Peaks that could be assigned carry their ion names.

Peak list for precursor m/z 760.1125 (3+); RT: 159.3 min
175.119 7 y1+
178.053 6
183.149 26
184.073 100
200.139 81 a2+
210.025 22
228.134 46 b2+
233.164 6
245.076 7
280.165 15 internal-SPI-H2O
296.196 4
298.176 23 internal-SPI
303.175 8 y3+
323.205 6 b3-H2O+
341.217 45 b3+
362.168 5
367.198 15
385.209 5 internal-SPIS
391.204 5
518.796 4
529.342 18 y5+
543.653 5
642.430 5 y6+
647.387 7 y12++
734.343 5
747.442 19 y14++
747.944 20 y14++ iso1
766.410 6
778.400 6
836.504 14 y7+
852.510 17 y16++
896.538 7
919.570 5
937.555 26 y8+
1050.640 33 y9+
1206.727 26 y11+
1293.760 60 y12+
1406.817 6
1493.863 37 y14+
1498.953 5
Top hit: NLLFSPISISGVLTH[Carbamidomethyl]LLLGAR
Estimated confidence: 90%
PTMs: carbamidomethylation on H15; Elemental formula: C105H176N28O28; Calculated monoisotopic mass: 2277.3209 Da; Precursor error: -2.3 ppm; Bonds covered: 13 of 20; Observed mass: 2277.316 Da; Stretches of unproven order: N1-L2, F4-S5, P6-I7, S8-I9, G11-V12, G19-A20

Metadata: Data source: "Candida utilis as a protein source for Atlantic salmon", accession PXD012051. The sample was prepared from Salmo salar. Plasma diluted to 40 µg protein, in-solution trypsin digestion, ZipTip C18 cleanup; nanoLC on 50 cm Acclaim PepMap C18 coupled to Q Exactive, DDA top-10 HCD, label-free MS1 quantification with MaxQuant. Recorded for this sample: material: blood plasma. Protease: trypsin. Mass spectrometer used: Q Exactive.